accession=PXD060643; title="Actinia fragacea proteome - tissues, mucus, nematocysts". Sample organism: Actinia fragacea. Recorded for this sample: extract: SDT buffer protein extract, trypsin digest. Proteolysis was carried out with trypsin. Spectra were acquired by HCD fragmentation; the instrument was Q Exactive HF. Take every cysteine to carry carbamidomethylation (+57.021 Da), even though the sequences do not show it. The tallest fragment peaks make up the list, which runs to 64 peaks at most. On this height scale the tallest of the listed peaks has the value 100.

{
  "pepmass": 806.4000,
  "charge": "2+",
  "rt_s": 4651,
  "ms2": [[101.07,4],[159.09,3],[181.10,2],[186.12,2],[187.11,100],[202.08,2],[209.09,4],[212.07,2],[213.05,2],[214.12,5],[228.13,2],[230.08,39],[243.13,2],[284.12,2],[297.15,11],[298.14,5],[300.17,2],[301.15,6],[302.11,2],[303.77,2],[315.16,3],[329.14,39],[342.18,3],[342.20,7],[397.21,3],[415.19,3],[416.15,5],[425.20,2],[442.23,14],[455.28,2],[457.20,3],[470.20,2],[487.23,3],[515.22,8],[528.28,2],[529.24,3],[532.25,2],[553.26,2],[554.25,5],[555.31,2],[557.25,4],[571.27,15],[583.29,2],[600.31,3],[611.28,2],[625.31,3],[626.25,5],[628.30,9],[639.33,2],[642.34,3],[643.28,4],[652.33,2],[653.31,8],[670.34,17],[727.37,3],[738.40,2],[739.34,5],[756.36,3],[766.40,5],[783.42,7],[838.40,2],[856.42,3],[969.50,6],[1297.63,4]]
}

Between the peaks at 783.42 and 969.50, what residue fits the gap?
Gap of 186.08 observed, consistent with residue mass 186.08 for tryptophan (W).

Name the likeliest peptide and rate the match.
* DNVIEVLWDNVQPA 0.99

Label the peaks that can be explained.
- y2, 187.11
- y3, 315.16
- y5, 528.28
- b2, 230.08
- b3, 329.14
- b4, 442.23
- b5, 571.27
- b6, 670.34
- b7, 783.42
- b8, 969.50
- b11, 1297.63
- y3-H2O, 297.15
- y3-NH3, 298.14
- y4-NH3, 397.21
- b2-H2O, 212.07
- b2-NH3, 213.05
- b4-NH3, 425.20
- b5-H2O, 553.26
- b5-NH3, 554.25
- b6-H2O, 652.33
- b6-NH3, 653.31
- b7-NH3, 766.40
- a2, 202.08
- a3, 301.15
- a6, 642.34
- int(NV-CO), 186.12
- int(NV), 214.12
- int(VQ), 228.13
- int(IE), 243.13
- int(LW), 300.17
- int(WD), 302.11
- int(NVQ), 342.18
- int(VIE), 342.20
- int(LWD), 415.19
- int(WDN), 416.15
- int(IEVL), 455.28
- int(DNVQ), 457.20
- int(WDNV), 515.22
- int(LWDN), 529.24
- Q immonium, 101.07
- W immonium, 159.09

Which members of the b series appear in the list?
b2, b3, b4, b5, b6, b7, b8 and b11.

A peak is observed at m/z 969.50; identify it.
m/z 969.50 is assigned as b8, that is, the first 8 residues (DNVIEVLW), charge 1+.